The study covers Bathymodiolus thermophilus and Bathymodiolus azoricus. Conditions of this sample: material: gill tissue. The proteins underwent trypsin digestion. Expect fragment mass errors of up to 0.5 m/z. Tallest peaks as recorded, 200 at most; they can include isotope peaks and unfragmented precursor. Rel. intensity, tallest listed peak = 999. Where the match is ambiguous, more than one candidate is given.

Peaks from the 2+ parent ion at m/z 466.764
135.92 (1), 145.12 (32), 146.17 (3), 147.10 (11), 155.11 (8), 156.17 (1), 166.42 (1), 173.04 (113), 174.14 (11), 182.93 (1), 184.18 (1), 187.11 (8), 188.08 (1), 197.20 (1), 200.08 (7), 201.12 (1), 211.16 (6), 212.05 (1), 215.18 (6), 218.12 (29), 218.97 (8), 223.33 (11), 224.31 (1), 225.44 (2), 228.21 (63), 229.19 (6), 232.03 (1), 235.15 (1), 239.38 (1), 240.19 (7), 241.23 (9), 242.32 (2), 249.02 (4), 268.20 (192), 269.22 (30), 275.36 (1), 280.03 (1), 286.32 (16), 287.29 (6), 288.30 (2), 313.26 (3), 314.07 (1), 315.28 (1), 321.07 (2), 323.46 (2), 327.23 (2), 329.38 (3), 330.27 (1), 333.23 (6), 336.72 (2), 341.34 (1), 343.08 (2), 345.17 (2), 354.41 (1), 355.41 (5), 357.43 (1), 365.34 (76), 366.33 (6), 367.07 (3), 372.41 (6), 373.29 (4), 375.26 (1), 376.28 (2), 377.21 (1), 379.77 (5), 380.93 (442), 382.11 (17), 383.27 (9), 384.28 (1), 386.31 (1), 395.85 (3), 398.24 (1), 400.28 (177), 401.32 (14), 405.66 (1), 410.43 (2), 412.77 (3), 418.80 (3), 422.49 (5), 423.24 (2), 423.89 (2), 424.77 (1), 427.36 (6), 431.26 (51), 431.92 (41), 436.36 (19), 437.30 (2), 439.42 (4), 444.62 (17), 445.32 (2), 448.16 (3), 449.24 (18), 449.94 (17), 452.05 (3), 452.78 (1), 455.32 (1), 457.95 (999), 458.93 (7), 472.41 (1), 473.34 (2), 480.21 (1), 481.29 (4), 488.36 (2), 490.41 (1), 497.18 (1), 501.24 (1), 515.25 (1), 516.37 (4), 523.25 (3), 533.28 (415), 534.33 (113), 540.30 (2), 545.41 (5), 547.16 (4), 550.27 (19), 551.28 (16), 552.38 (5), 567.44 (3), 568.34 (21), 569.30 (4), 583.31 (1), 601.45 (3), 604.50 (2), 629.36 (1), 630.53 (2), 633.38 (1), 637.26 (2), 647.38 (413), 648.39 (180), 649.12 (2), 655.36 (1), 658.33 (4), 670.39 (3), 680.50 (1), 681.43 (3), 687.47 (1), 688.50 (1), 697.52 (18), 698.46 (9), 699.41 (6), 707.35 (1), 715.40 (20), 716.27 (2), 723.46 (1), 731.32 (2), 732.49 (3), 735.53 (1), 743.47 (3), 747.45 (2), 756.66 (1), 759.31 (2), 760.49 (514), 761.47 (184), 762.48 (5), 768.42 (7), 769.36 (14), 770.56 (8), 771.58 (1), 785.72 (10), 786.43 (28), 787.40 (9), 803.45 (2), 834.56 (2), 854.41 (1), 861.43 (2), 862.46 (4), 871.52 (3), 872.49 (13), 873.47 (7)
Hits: {"ATINPAFAK": "almost certain"}
Formula: C43H69N11O12
Calculated mass: 931.5127 Da
Backbone bonds with an ion: 7 of 8
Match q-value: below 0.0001
Precursor neutral mass: 931.513 Da
Residues the ladder does not order: P5-A6
Fragment matches:
- 145.12: a2
- 173.04: b2
- 218.12: y2
- 268.20: b3-H2O
- 365.34: y3
- 366.33: y3 isotope
- 380.93: y7^2+
- 400.28: b4
- 401.32: b4 isotope
- 431.26: y8^2+
- 457.95: precursor-H2O^2+
- 533.28: y5
- 534.33: y5 isotope
- 568.34: b6
- 569.30: b6 isotope
- 647.38: y6
- 648.39: y6 isotope
- 760.49: y7
- 761.47: y7 isotope
- 786.43: b8
- 787.40: b8 isotope